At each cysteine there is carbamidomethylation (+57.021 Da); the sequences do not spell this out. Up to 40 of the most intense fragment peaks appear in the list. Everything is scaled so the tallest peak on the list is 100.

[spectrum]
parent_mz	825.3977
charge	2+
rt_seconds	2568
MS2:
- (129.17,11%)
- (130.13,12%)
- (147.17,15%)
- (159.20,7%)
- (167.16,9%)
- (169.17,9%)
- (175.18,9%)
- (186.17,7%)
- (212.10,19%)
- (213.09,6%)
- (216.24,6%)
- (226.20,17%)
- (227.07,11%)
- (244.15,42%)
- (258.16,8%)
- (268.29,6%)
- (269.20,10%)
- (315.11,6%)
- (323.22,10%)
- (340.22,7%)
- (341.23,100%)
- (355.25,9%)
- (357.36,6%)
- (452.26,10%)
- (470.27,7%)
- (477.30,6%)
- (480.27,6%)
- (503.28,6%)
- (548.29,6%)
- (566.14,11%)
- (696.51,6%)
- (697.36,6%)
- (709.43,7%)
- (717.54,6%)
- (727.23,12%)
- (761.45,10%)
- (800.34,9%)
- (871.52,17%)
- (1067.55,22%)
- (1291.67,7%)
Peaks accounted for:
| m/z | ion |
|---|---|
| 147.17 | y1 +K |
| 244.15 | y2 +P |
| 341.23 | y3 +P |
| 470.27 | y4 +E |
| 800.34 | y7 +GSW |
| 871.52 | y8 +A |
| 1067.55 | y10 +PV |
| 186.17 | b2 +QG |
| 315.11 | b3 +E |
| 129.17 | y1-H2O |
| 130.13 | y1-NH3 |
| 226.20 | y2-H2O |
| 323.22 | y3-H2O |
| 169.17 | b2-NH3 |
| 355.25 | b4-NH3 |
| 566.14 | b6-NH3 |
| 1291.67 | b13-H2O |
| 452.26 | b5-NH3 or y4-H2O |
| 761.45 | b8-H2O or y15(2+) |
| 159.20 | imm(W) |
First choice: QGEGPNPVAGSWEPPK
Est. probability: 99%
Modified residues: none
Chemical formula: C73H108N20O24
Monoisotopic mass: 1648.7845 Da
Error: -2.2 ppm
Explained intensity: 68%
Bonds covered: 9 of 15
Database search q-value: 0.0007
From protein: Tumor necrosis factor receptor superfamily member 3 (LTBR, P36941)
Species: Homo sapiens
Peptide ends: one end was not made by the enzyme
Order not fixed by the main ion series: Q1-G2, G4-N6, P7-V8, G10-W12

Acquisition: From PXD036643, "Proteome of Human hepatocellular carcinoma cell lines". Species: Homo sapiens. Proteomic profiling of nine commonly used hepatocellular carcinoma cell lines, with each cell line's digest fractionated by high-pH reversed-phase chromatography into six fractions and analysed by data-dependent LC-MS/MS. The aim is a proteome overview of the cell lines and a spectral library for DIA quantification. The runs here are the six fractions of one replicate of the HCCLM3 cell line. Recorded for this sample: run type: fraction series; strain: HCCLM3; material: cultured cells; health: hepatocellular carcinoma; medium: DMEM with 10% fetal bovine serum; extract: whole-cell lysate tryptic peptides, high-pH reversed-phase fractionated; fraction: 3. Digest: trypsin. Instrument and fragmentation method: Q Exactive HF, HCD. Low-resolution MS/MS; allow 0.5 m/z on fragment masses.